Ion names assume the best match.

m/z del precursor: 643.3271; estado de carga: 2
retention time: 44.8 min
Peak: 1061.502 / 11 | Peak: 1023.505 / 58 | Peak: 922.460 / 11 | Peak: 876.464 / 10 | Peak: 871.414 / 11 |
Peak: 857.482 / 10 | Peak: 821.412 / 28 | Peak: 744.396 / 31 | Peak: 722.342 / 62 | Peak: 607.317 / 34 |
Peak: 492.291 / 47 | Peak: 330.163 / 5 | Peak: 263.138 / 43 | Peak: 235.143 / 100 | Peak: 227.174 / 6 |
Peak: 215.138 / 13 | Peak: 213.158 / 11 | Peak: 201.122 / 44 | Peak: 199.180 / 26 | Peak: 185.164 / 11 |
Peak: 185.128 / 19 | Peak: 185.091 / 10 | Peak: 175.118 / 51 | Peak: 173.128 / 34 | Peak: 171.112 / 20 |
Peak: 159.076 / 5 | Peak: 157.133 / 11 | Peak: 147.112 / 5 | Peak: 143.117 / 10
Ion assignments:
  143.12 int GI-CO
  171.11 int GI
  173.13 int VT-CO
  175.12 y1
  201.12 int VT
  235.14 a2
  263.14 b2
  492.29 y4
  607.32 y5
  722.34 y6
  821.41 y7
  922.46 y8
  1023.51 y9
Candidate: YVTTVN(deam)DGIFR
How sure: very high
Mods: deamidation on N6; Formula: C58H88N14O19; Calculated monoisotopic mass: 1284.6350 Da; Precursor mass error: +3.6 ppm; Matched intensity: 73%; Neutral mass: 1284.640 Da

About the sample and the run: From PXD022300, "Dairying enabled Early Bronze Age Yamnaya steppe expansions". Recorded for this sample: organism: Homo sapiens; material: dental calculus (ancient). Proteins were cut into peptides with trypsin. Instrument for these spectra: Q Exactive HF.